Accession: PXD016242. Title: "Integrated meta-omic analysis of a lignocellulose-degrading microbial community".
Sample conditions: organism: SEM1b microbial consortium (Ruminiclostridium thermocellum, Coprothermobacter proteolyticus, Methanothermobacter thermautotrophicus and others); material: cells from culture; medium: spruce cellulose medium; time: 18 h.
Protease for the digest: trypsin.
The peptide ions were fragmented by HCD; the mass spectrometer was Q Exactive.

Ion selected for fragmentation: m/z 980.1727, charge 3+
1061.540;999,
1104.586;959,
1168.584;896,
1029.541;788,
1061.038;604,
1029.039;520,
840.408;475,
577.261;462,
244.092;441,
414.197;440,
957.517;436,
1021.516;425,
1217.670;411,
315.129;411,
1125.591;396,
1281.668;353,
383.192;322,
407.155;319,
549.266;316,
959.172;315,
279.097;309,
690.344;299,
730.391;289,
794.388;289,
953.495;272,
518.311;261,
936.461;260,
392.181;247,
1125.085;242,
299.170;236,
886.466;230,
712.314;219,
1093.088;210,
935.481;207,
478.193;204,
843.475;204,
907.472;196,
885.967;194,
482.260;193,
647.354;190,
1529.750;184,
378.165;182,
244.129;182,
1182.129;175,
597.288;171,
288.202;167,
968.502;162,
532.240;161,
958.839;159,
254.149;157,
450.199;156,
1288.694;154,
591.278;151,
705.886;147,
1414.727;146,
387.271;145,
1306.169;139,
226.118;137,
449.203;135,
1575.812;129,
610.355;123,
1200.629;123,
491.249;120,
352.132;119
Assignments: y2 +IR at 288.202 | y3 +V at 387.271 | y4 +M at 518.311 | y5 +E at 647.354 | y6 +M(ox) at 794.388 | y7 +L at 907.472 | y8 +N at 1021.516 | y9 +F at 1168.584 | y10 +I at 1281.668 | y18++ at 1061.038 | y19++ +K at 1125.085 | b3 +VAQ at 299.170 | b4 +D at 414.197 | b5 +Y at 577.261 | b6 +I at 690.344 | b11 at 1200.629 | b13 +VD at 1414.727 | b14 +D at 1529.750 | b16++ +KI at 885.967 | y6-CH4SO at 730.391 | y7-CH4SO at 843.475 | y8-CH4SO at 957.517 | y9-CH4SO at 1104.586 | y10-CH4SO at 1217.670 | y13-CH4SO at 1575.812 | y18-CH4SO++ at 1029.039 | y19-CH4SO++ at 1093.088 | a5 at 549.266 | p-CH4SO+++ at 958.839 | internal-PGV at 254.149 | internal-AQD at 315.129 | internal-PGVE at 383.192 | internal-DYI at 392.181 | internal-QDY at 407.155 | internal-AQDY at 478.193 | internal-PGVEV at 482.260 | internal-PGVEVD at 597.288 | b16++ isotope at 886.466 | p-CH4SO+++ isotope at 959.172 | y18-CH4SO++ isotope at 1029.541 | y18++ isotope at 1061.540 | y19++ isotope at 1125.591
Best match: VAQDYIKPGVEVDDKIFNLM(ox)EMVIR (0.99)
Precursor mass error: -0.6 ppm
Explained intensity: 76%
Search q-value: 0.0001
Protein: F420-non-reducing hydrogenase subunit A (mvhA, Q50783)
Location: 413-437
Protein's organism: Methanothermobacter thermautotrophicus
Order not shown by the fragments: V1-Q3, P8-E11, V12-D13, I24-R25